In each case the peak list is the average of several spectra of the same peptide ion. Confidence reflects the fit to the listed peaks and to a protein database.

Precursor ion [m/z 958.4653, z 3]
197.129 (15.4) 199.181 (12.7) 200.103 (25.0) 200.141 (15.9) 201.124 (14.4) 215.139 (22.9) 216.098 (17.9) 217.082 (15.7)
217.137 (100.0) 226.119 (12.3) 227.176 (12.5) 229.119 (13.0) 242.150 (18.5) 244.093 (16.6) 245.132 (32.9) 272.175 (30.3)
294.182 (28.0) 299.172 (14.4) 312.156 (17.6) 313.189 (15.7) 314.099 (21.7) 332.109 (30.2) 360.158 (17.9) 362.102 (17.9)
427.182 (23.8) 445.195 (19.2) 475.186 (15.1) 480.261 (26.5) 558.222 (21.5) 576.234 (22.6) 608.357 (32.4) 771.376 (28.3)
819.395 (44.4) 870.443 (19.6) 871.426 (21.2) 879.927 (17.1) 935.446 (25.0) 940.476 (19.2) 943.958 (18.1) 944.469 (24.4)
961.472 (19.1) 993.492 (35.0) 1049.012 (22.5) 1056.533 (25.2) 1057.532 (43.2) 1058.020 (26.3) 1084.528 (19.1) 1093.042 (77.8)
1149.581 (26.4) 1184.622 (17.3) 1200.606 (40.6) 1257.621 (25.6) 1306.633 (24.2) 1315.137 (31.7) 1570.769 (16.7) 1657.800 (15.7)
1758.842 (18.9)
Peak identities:
294.18 → y2
480.26 → y3
608.36 → y4
1056.53 → y7
1184.62 → y8
1570.77 → y12
1657.80 → y13
1758.84 → y14
879.93 → y14++
943.96 → y15++
993.49 → y16++
1093.04 → y18++
1149.58 → y19++
1257.62 → y21++
1315.14 → y22++
245.13 → b2
360.16 → b3
475.19 → b4
576.23 → b5
935.45 → y15-NH3++
1049.01 → y17-NH3++
1084.53 → y18-NH3++
558.22 → b5-H2O
217.14 → a2
197.13 → internal TI-H2O
200.10 → internal AQ
215.14 → internal TI
217.08 → internal DT
299.17 → internal AQV
313.19 → internal IAQ
314.10 → internal DDT-H2O
332.11 → internal DDT
362.10 → internal MDD
445.20 → internal DDTI
944.47 → y15++ M+1
Proposed sequence: LMDDTIAQVQTSGEAEKWFDKWFK
Confidence: 0.99
Monoisotopic mass: 2872.3742 Da | Source protein: Glutamate/aspartate import solute-binding protein (gltI, P37902) | Residues: 248-271 | Order taken from the database: L1-M2, A7-Q8, G13-E16, W18-D20, F23-K24

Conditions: Biological source: Escherichia coli. These are HCD spectra.